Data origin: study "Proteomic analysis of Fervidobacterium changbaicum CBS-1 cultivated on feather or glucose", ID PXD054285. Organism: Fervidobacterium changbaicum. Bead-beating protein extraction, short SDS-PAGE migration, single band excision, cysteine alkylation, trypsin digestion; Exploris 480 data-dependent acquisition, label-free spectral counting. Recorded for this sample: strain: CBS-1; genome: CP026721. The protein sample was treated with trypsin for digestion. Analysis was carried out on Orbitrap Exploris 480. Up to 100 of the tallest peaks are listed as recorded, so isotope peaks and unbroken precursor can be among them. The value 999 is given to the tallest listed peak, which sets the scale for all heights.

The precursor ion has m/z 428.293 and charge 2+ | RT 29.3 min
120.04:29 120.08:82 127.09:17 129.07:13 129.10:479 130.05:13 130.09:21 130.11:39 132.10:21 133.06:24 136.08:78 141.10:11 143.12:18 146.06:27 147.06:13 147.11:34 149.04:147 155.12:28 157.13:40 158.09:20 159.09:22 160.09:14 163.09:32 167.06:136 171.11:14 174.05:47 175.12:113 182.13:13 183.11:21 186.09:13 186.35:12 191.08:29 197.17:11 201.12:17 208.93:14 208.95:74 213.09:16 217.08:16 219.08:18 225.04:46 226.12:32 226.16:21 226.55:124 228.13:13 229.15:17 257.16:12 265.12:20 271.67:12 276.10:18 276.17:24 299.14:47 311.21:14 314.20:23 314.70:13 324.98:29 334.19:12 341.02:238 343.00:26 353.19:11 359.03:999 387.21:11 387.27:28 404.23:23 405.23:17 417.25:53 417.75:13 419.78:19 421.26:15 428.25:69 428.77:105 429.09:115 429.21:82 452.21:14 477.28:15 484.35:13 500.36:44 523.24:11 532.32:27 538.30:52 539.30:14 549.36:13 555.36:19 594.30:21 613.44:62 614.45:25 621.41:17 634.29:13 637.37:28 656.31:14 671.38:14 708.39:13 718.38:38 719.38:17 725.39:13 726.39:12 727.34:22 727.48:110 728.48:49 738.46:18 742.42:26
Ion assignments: 175.12 (y1), 387.27 (y3), 500.36 (y4), 613.44 (y5), 727.48 (y6), 158.09 (y1-17), 257.16 (y2-17), 226.12 (b2-17), 226.16 (b4-18(2+)), 419.78 (precursor-17(2+)), 728.48 (y6+i)
Match: KNLILVR (confidence 90%)
PTMs: none; Monoisotopic mass: 854.5702 Da; Explained intensity: 11%; Taxon: Fervidobacterium changbaicum; Neutral mass: 854.571 Da; Stretches of unproven order: L5-V6